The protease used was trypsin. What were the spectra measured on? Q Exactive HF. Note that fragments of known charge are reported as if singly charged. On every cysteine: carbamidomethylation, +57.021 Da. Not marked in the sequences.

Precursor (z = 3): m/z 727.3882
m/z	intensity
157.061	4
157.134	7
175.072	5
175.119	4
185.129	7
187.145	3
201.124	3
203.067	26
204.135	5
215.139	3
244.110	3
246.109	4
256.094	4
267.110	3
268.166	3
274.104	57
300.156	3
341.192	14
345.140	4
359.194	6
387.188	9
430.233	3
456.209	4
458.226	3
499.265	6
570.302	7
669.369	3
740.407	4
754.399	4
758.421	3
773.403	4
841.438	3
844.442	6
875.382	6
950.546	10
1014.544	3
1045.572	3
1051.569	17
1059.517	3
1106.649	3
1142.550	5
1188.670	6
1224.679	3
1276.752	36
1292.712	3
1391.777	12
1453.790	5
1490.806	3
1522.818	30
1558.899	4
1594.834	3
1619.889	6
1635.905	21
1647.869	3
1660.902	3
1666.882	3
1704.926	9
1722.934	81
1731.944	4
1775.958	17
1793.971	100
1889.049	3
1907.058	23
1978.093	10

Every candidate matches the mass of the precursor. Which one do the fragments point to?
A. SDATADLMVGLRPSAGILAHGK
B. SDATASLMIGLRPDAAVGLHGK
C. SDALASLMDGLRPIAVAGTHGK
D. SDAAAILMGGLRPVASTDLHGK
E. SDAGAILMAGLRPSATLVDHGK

C. The counts of b and y ions that match are 9 for A, 6 for B, 20 for C, 7 for D and 6 for E.

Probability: 99%
Peak annotations: 204.135 -> y2; 341.192 -> y3; 499.265 -> y5; 570.302 -> y6; 669.369 -> y7; 740.407 -> y8; 950.546 -> y10; 1106.649 -> y11; 1276.752 -> y13; 1391.777 -> y14; 1522.818 -> y15; 1635.905 -> y16; 1722.934 -> y17; 1793.971 -> y18; 1907.058 -> y19; 1978.093 -> y20; 203.067 -> b2; 274.104 -> b3; 387.188 -> b4; 458.226 -> b5; 1704.926 -> y17-H2O; 1775.958 -> y18-H2O; 1889.049 -> y19-H2O; 256.094 -> b3-H2O; 175.072 -> a2; 246.109 -> a3; 359.194 -> a4; 430.233 -> a5; 157.134 -> int AL-CO; 185.129 -> int AL; 201.124 -> int SL; 300.156 -> int DAL